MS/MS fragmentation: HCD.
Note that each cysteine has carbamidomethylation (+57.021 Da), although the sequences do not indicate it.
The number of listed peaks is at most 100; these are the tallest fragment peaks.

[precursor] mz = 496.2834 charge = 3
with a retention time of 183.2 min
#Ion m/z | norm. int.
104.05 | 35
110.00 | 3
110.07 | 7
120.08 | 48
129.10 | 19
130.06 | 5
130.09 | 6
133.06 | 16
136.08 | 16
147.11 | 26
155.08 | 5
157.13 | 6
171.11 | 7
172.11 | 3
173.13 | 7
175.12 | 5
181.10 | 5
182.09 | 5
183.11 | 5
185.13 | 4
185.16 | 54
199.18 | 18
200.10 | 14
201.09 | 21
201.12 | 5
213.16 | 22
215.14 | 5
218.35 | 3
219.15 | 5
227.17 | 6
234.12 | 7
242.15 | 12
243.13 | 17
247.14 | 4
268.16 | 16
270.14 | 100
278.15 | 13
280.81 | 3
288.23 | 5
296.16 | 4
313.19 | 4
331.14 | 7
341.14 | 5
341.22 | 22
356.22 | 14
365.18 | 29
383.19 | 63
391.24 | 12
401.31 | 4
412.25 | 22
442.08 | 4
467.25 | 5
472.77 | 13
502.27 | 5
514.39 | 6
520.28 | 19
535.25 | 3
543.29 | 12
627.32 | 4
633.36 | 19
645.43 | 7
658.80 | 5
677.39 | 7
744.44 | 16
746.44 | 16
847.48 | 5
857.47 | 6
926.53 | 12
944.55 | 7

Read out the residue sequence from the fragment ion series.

With a charge of 3+, the precursor at m/z 496.2834 amounts to 1485.828 Da as a neutral molecule.

With water plus a proton (19.018) as the starting point, the y ladder from the C-terminus reads:
y1 147.11: +128.09 = K
y2 278.15: +131.04 = M
y3 391.24: +113.09 = L/I
y4 520.28: +129.04 = E
y5 633.36: +113.08 = L/I
y6 746.44: +113.08 = L/I
y7 847.48: +101.04 = T
y8 944.55: +97.07 = P
Delta mass, final y ion to intact peptide (MH+): 542.29 = a gap, left open

Stepping through the b ions from the N-terminus, beginning from a proton (1.007):
b2 213.16: +212.15 = a gap consistent with L/I + V
b3 341.22: +128.06 = Q
b4 412.25: +71.03 = A
b5 543.29: +131.04 = M

What the steps support is <gap 212.15>QAMPTLLELMK; they leave the rest open. Leu and Ile weigh the same, so both are written L.

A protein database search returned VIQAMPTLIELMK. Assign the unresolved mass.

- VI: calculated 212.152, observed 212.15
The peptide's calculated mass is 1485.830 Da.

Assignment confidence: confident, 99%
Labelled peaks: 104.05 (imm M) | 129.10 (y1-18) | 130.09 (y1-17) | 147.11 (y1) | 185.16 (a2) | 213.16 (b2) | 278.15 (y2) | 313.19 (int IQA) | 331.14 (int QAM) | 341.22 (b3) | 356.22 (int LIE) | 391.24 (y3) | 412.25 (b4) | 472.77 (y8^2) | 502.27 (y4-18) | 520.28 (y4) | 543.29 (b5) | 633.36 (y5) | 746.44 (y6) | 847.48 (y7) | 926.53 (y8-18) | 944.55 (y8)